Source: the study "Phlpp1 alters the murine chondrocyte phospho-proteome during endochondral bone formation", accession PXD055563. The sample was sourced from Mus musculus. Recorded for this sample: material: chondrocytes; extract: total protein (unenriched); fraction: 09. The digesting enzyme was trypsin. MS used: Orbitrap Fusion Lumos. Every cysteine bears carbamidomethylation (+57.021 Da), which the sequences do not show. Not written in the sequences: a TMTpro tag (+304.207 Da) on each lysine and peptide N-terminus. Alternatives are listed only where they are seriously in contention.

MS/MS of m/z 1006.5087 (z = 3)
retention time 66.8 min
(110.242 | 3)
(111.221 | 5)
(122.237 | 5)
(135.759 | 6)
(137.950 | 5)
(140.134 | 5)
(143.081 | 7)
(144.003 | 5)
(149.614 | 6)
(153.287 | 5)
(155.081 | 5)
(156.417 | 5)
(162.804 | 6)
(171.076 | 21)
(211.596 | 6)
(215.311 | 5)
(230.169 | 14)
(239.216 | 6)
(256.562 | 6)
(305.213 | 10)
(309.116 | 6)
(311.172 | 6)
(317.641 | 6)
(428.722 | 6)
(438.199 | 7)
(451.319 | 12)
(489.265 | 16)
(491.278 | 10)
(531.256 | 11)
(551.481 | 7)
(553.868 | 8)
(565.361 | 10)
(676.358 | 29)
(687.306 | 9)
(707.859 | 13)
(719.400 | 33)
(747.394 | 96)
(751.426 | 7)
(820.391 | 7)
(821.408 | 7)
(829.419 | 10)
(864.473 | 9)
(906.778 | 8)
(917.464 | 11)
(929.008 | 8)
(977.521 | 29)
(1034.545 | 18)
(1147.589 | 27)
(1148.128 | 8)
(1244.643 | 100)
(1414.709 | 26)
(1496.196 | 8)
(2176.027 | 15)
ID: GEQGAP(+15.99)GPSGFQGLP(+15.99)GPP(+15.99)GP(+15.99)P(+15.99)GEGGK - 0.70
Measured neutral mass: 3016.504 Da
Ion assignments:
mz,ion
143.081,P(+15.99)G-CO internal
155.081,GP internal
171.076,P(+15.99)G internal
305.213,whole tag
438.199,P(+15.99)GPP(+15.99)G internal
451.319,y1
489.265,y7^2
491.278,b2
565.361,y3
676.358,b4
707.859,y12^2
719.400,a5
747.394,b5
751.426,y5
864.473,y6
917.464,b7
977.521,y7
1034.545,y8
1147.589,y9
1244.643,y10
1414.709,y12